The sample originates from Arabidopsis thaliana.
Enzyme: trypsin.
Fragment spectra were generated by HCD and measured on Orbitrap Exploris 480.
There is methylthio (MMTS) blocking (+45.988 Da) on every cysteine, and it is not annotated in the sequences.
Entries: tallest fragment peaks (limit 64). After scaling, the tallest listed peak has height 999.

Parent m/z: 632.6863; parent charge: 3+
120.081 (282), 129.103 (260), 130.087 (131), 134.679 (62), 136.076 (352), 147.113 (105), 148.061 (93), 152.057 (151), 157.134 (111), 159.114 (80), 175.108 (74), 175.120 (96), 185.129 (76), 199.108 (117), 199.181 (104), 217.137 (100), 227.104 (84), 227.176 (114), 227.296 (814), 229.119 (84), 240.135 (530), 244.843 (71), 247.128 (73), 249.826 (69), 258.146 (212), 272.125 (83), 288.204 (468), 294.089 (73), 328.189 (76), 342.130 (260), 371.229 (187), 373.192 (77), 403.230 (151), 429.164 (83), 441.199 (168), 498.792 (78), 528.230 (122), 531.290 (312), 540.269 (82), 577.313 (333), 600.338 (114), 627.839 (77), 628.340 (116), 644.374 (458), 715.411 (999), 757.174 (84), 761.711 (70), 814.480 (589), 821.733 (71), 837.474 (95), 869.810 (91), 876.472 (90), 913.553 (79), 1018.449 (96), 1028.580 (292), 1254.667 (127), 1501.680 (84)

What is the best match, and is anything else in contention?
GSLLLASPEDVVAIQDLR
Confidence: confident

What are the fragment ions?
715.41 → y6
814.48 → y7
240.14 → b3-H2O
288.20 → y2
644.37 → y5
531.29 → y4
1028.58 → y9
342.13 → internal PED
258.15 → b3
371.23 → b4
441.20 → internal PEDV
403.23 → y3
1254.67 → y11
199.11 → internal PE-CO
628.34 → y11++ M+1
227.18 → internal LL
157.13 → internal LA-CO
199.18 → internal LL-CO
175.12 → y1
229.12 → internal DL
227.10 → internal PE
429.16 → internal SPED
540.27 → internal PEDVV
913.55 → y8
627.84 → y11++
185.13 → internal LA